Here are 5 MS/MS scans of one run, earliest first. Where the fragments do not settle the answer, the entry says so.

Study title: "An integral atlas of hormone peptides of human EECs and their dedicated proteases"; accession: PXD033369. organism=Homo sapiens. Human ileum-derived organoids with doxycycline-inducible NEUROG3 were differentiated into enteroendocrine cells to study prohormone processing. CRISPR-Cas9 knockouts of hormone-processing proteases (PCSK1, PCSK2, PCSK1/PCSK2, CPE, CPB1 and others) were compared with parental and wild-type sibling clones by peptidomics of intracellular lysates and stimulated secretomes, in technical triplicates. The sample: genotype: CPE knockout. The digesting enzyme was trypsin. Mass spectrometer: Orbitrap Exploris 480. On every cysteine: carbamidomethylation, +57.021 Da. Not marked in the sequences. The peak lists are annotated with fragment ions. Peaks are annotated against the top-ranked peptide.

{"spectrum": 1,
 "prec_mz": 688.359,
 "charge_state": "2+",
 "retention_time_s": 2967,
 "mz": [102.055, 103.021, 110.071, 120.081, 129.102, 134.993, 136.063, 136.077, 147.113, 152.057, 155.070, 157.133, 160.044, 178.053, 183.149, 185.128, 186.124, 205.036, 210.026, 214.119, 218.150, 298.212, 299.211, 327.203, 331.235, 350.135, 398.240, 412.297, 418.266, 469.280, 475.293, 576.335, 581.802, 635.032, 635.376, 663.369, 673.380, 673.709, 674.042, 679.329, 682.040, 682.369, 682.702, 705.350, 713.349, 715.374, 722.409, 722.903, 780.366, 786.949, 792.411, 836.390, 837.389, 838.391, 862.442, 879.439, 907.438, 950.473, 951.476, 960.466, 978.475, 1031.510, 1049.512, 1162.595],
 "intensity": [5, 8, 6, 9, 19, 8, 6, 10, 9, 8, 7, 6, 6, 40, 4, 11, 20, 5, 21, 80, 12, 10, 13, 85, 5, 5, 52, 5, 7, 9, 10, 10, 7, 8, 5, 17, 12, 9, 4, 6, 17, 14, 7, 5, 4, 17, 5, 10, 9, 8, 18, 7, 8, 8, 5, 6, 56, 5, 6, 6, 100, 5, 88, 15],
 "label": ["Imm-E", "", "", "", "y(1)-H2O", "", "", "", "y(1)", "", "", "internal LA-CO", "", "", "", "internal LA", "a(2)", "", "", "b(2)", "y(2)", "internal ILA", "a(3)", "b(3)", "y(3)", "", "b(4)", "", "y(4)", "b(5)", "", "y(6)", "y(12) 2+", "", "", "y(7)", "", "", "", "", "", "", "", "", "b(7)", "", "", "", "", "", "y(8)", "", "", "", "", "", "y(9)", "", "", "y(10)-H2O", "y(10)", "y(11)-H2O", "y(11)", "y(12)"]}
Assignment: (+43.01)-GILAADESTGSIAK
Posterior probability: 90%
Modifications: carbamylation on the N-terminus
Matched intensity: 66%
Bond coverage: 11 of 13
Protein's organism: Homo sapiens
Neutral mass: 1374.703 Da
Stretches of unproven order: G1-I2, T9-G10

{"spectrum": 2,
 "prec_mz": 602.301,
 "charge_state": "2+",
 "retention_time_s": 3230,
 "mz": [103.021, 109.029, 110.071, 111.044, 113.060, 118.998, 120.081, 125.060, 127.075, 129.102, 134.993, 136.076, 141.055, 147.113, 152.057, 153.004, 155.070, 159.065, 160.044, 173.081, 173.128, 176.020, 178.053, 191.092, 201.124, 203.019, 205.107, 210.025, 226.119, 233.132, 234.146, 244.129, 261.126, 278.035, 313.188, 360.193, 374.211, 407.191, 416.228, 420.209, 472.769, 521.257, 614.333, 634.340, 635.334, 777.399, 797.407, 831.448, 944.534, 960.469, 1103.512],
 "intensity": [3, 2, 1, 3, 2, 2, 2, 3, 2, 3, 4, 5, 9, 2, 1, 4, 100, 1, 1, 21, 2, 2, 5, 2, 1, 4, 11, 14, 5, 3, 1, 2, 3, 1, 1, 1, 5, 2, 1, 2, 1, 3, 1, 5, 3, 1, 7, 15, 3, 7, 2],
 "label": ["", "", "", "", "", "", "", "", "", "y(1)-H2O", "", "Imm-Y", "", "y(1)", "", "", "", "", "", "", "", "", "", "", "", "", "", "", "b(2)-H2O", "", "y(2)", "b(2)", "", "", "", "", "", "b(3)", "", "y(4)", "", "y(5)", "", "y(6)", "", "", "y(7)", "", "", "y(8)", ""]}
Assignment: (+43.01)-SIYYITGESK
Posterior probability: 40%
Neutral mass: 1202.587 Da

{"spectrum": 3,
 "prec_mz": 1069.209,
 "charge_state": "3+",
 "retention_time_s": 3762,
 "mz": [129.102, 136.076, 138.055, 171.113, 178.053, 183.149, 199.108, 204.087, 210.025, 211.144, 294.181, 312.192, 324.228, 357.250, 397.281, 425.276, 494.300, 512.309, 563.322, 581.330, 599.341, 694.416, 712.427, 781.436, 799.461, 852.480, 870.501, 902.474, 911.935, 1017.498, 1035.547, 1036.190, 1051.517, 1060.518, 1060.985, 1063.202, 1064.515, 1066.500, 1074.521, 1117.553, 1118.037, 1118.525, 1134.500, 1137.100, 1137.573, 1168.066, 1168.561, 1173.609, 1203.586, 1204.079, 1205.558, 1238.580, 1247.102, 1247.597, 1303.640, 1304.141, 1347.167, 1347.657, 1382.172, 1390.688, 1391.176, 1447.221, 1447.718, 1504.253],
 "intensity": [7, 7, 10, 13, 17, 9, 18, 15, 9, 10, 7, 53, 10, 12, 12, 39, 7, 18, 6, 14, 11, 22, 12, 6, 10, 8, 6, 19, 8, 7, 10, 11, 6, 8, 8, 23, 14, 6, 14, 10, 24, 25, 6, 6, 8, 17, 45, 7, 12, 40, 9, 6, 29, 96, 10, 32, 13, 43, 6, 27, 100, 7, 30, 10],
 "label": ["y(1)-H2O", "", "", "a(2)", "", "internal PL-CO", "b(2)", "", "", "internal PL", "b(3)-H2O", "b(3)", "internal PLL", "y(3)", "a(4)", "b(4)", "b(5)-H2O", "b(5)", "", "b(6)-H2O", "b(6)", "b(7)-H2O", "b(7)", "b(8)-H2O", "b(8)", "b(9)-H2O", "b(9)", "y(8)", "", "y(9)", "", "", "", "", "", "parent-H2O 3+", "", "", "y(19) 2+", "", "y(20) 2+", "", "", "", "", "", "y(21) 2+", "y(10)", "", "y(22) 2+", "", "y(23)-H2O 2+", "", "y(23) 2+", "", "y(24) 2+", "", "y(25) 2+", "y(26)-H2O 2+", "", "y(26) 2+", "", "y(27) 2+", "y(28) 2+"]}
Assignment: TPLLSSLSATSNNSTVACIDRN(+0.98)GLQSCPIK
Posterior probability: 85%
Modifications: deamidation on N22
Matched intensity: 72%
Bond coverage: 14 of 29
Protein's organism: Homo sapiens
Neutral mass: 3204.605 Da
Stretches of unproven order: T1-P2, N12-D20, G23-C27, P28-K30

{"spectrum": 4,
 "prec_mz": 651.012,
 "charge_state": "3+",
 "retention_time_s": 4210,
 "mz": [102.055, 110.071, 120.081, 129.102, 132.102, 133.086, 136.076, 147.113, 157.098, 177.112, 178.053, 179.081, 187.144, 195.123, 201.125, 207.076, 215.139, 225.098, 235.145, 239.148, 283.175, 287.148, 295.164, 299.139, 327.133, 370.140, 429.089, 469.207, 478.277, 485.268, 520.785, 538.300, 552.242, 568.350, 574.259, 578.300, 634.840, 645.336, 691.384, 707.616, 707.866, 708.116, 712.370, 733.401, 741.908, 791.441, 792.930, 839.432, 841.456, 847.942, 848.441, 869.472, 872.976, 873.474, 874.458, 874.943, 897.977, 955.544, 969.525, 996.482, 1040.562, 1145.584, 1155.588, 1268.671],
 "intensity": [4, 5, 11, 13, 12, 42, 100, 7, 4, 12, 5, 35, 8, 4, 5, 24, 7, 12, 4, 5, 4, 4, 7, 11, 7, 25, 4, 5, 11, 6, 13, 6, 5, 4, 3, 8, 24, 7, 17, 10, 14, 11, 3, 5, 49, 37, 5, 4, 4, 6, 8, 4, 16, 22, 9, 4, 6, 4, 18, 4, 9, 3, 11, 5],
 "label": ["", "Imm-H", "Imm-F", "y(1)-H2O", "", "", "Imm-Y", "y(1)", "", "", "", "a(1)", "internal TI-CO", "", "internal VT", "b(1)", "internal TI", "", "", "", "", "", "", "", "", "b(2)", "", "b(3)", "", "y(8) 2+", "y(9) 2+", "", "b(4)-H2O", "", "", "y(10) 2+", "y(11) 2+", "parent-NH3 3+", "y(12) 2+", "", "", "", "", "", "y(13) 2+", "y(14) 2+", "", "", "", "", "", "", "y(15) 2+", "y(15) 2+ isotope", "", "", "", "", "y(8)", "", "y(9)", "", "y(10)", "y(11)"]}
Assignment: (+43.01)-YYVTIIDAPGHRDFIK
Posterior probability: 80%
Neutral mass: 1950.014 Da

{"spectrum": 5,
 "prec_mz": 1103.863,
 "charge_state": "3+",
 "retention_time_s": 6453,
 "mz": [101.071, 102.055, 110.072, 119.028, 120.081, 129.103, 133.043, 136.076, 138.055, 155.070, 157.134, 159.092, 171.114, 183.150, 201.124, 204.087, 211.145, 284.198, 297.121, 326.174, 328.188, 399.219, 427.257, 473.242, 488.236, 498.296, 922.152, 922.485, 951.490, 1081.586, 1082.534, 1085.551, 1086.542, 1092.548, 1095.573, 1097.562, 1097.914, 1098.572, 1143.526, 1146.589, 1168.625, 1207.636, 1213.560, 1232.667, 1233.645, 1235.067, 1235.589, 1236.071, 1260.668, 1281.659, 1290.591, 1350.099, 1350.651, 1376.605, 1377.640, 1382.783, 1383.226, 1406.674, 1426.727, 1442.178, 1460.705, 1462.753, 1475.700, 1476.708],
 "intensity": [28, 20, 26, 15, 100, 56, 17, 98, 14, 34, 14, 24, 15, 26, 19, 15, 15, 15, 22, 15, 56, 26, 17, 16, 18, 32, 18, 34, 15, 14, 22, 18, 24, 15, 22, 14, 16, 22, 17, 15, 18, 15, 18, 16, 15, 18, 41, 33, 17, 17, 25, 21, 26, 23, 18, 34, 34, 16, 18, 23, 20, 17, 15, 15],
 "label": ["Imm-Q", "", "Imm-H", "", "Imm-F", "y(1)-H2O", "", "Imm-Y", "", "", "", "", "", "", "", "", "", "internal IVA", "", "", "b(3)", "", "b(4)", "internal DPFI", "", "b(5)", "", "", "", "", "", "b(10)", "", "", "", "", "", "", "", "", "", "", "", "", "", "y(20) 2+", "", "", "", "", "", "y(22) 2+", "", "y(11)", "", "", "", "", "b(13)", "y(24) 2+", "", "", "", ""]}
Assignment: VDIVAIN(+0.98)DPFIDLNYMVYMFQYDSTHGK
Posterior probability: 65%
Neutral mass: 3308.567 Da